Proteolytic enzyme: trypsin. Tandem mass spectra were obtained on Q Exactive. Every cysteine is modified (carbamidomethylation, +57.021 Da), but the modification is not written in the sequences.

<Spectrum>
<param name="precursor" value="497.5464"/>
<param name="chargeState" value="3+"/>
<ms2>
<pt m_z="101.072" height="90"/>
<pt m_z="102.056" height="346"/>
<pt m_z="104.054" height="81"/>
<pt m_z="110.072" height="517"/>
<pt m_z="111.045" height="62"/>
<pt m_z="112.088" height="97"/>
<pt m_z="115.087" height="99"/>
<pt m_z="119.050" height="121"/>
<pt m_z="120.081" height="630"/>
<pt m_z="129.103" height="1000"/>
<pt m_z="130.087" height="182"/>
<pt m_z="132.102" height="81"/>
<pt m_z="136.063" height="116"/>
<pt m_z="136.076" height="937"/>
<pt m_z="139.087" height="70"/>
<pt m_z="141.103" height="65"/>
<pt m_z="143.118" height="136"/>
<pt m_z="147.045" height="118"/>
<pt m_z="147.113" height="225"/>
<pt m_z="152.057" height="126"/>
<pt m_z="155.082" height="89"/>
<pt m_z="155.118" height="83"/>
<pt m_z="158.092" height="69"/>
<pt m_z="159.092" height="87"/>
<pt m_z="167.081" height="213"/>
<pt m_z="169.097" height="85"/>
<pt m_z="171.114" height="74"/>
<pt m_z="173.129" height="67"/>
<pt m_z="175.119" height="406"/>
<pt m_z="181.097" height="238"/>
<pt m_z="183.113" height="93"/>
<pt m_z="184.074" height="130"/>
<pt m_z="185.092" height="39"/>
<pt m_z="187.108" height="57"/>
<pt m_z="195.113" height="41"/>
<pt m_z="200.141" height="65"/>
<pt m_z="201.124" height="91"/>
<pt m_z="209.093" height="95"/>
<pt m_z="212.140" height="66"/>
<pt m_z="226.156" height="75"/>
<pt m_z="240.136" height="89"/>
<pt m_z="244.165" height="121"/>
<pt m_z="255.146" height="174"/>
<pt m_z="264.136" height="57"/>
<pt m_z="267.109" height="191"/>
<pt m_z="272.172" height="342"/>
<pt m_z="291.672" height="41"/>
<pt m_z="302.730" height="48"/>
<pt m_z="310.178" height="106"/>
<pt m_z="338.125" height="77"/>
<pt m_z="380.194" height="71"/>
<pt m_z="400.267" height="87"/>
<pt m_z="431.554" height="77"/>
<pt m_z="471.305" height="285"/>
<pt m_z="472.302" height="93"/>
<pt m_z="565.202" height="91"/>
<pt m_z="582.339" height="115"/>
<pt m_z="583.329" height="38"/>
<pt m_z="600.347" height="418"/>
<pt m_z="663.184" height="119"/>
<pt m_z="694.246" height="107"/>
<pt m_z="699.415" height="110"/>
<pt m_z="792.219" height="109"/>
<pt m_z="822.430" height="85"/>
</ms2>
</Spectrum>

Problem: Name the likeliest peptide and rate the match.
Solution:
#1 HES[+79.9663]DNEVEAKPR (0.99)

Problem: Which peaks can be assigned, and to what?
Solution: immonium E at 102.056, immonium H at 110.072, immonium R-NH3 at 112.088, y1-NH3 at 158.092, y1 at 175.119, y2-NH3 at 255.146, b2 at 267.109, y2 at 272.172, y5-H2O^2+ at 291.672, y3 at 400.267, y4 at 471.305, b5-H3PO4 at 565.202, y5-H2O at 582.339, y5 at 600.347, b5 at 663.184, b6-H3PO4 at 694.246, y6 at 699.415, b6 at 792.219

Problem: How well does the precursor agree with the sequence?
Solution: The theoretical value, m/z 497.5472, yields a relative error of -1.7 ppm.

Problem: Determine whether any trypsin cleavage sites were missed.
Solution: No, none.

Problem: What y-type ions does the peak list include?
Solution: y1, y2, y3, y4, y5 and y6.